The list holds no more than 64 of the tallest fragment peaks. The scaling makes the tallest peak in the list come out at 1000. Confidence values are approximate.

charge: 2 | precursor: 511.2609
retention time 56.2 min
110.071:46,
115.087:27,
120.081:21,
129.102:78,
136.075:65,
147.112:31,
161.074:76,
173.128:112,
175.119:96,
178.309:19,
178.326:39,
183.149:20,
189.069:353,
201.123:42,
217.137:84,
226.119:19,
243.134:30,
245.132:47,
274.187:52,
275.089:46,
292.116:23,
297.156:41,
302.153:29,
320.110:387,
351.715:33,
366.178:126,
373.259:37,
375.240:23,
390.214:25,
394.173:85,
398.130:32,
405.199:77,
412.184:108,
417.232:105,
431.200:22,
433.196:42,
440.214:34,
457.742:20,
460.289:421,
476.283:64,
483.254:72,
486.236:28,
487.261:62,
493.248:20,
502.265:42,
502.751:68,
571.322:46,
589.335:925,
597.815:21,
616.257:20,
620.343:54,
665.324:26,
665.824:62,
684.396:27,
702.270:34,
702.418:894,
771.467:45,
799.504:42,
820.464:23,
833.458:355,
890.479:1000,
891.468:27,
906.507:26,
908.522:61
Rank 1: MGMLESVVR
Match confidence: confident
Runners-up: none
Chemical formula: C42H76N12O13S2
Theoretical neutral mass: 1020.5096 Da
Intensity explained: 74%
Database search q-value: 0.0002
Interpreted peaks:
- 161.07: a_2
- 175.12: y_1
- 189.07: b_2
- 217.14: int. ML-CO
- 243.13: int. LE
- 245.13: int. ML
- 274.19: y_2
- 292.12: a_3
- 302.15: int. GML
- 320.11: b_3
- 351.72: y_6++
- 373.26: y_3
- 405.20: a_4
- 417.23: y_7++
- 431.20: int. GMLE
- 433.20: b_4
- 460.29: y_4
- 502.75: parent-NH3++
- 571.32: y_5-H2O
- 589.34: y_5
- 702.42: y_6
- 833.46: y_7
- 890.48: y_8

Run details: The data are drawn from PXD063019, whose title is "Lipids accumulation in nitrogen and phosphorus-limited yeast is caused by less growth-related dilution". The study's record names Yarrowia lipolytica and Rhodotorula toruloides. Sample conditions: strain: IFO0880; material: cells; method: label-free data-dependent acquisition, Orbitrap Fusion Lumos. Protease: trypsin. The fragmentation method was HCD.